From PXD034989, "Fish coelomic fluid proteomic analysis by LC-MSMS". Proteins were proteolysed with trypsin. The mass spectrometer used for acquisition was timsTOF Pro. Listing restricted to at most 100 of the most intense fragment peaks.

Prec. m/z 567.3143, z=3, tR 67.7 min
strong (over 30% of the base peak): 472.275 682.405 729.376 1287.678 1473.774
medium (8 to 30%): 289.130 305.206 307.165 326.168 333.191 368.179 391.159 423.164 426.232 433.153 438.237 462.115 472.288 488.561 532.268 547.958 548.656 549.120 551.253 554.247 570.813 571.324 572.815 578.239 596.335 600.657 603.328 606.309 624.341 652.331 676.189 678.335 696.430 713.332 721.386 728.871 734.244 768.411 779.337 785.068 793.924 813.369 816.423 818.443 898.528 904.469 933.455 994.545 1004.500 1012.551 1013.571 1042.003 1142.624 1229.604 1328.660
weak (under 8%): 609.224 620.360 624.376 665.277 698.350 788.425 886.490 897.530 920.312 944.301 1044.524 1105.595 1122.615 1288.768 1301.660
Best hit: IIWFQDSKPLPEVK 90%
Modifications: none
Molecular formula: C82H126N18O21
Bond coverage: 8 of 13
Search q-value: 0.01
Precursor neutral mass: 1698.921 Da
Fragment annotation: PEV internal (326.168) | y6-17^2 (333.191) | FQD internal (391.159) | y4 (472.275) | y10^2 (570.813) | b10-17^2 (606.309) | y6 (682.405) | y12-17^2 (728.871) | b13-18^2 (768.411) | y13^2 (793.924) | y8 (897.530) | y9-18 (994.545) | y9 (1012.551) | y10-18 (1122.615) | y11 (1287.678) | y12 (1473.774)